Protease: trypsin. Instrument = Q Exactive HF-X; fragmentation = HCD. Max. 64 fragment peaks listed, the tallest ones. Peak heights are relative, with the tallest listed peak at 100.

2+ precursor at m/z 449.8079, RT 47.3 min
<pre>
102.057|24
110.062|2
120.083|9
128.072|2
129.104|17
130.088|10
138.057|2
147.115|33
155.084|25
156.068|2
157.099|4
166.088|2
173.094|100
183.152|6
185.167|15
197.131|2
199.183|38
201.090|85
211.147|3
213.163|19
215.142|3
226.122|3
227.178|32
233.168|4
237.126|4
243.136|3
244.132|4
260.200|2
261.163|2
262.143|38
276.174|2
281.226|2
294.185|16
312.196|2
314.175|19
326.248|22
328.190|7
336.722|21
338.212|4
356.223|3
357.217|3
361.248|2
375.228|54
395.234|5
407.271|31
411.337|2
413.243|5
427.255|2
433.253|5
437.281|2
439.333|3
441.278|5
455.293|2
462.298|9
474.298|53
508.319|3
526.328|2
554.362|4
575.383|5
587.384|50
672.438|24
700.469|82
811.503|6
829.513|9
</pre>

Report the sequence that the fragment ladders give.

Converting the precursor at m/z 449.8079 (2+) to neutral mass gives 897.601 Da.

y-ion ladder, read starting at the C-terminus, from H2O plus a proton (19.018):
y1 147.115: +128.097 = K
y2 260.200: +113.085 = L/I
y3 361.248: +101.048 = T
y4 462.298: +101.050 = T
y5 575.383: +113.085 = L/I
y6 672.438: +97.055 = P
Final y -> MH+: 226.17 = a gap consistent with L/I + L/I

Reading, N- to C-terminus: [gap 226.17]PLTTLK (unresolved stretches are given as masses). L stands for leucine or isoleucine, which have the same mass.

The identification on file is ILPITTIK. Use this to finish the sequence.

- IL: calculated 226.168, observed 226.17
Calculated mass 897.590 Da; observed 897.601 Da.

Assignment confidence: 0.99
Fragment assignments: 129.104 y1-H2O; 130.088 y1-NH3; 147.115 y1; 199.183 a2; 227.178 b2; 260.200 y2; 336.722 y6++; 361.248 y3; 462.298 y4; 575.383 y5; 672.438 y6
Further peaks fit a co-eluting peptide: AELLVLDK/2 at m/z 450.78, with 201.090 b2; 262.143 y2; 314.175 b3; 375.228 y3; 474.298 y4; 526.328 b5; 587.384 y5; 700.469 y6; 829.513 y7